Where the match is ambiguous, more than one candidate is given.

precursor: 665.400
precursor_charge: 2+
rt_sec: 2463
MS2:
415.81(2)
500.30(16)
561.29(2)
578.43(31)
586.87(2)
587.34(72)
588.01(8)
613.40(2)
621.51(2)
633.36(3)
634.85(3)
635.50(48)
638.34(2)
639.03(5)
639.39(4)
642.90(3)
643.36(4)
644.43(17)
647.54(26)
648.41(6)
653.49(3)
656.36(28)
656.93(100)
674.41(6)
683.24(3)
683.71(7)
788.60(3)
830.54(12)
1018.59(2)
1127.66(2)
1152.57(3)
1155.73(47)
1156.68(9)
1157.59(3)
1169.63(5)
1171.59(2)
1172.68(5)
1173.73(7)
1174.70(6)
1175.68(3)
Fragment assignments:
ion	m/z
y4	500.30
b3	561.29
b8^2	578.43
y5-H2O	638.34
y5-NH3	639.39
b4	674.41
b5	830.54
a8	1127.66
b8	1155.73
b8 M+1	1156.68
Candidates:
#1 [+304.2071]-GQALRPVER	0.99
Formula: C51[13C]7H101N17[15N]2O16; Theoretical neutral mass: 1328.7849 Da; Share of listed intensity explained: 26%; Cleavages seen: 4 of 8; Protein: Uncharacterized protein (KY5_1702, A0A291Q4L7); Species: Streptomyces formicae

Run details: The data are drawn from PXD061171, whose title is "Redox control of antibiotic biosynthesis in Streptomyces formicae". Organism of origin: Streptomyces formicae. Sample conditions: material: whole-cell biomass; medium: SFM agar; time: 5 days growth. Digestion of the proteins employed trypsin. Setup: Orbitrap Eclipse, CID. MS2 resolution: low (0.5 m/z tolerance).